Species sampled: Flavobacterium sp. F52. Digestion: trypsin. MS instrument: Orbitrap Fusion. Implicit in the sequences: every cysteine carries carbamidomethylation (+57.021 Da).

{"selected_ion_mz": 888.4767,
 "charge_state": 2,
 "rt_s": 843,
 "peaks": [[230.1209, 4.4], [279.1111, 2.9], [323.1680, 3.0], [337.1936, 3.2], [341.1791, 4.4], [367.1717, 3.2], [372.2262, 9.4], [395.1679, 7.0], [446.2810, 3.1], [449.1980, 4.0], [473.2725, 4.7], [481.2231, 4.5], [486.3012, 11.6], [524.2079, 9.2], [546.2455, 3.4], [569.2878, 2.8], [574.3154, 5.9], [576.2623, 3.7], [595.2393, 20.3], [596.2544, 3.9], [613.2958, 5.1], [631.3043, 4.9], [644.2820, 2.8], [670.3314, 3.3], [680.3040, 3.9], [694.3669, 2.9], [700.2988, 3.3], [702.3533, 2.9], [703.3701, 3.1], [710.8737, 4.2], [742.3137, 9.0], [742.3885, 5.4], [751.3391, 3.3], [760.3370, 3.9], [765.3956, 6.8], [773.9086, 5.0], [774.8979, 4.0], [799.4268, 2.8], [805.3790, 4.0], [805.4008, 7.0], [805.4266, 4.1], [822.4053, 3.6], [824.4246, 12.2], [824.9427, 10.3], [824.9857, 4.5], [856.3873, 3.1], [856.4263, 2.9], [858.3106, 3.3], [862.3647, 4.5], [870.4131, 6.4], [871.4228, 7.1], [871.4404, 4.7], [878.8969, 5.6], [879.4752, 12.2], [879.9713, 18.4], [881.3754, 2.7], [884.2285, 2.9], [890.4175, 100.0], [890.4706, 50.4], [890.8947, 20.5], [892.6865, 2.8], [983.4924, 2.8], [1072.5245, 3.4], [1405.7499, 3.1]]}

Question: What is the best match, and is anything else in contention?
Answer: KTQKPYVEVETTPQK, high, 99%

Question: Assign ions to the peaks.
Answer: b3-NH3 341.1791, y3 372.2262, y4 473.2725, b4 486.3012, y5 574.3154, b12-NH3^2 694.3669, y6 703.3701, b13-H2O^2 742.3885, y13-NH3^2 765.3956, y13^2 773.9086, y14^2 824.4246, parent-H2O^2 879.4752, parent-NH3^2 879.9713

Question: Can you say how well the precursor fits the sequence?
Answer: The error is -4.3 ppm, given a calculated m/z of 888.4805.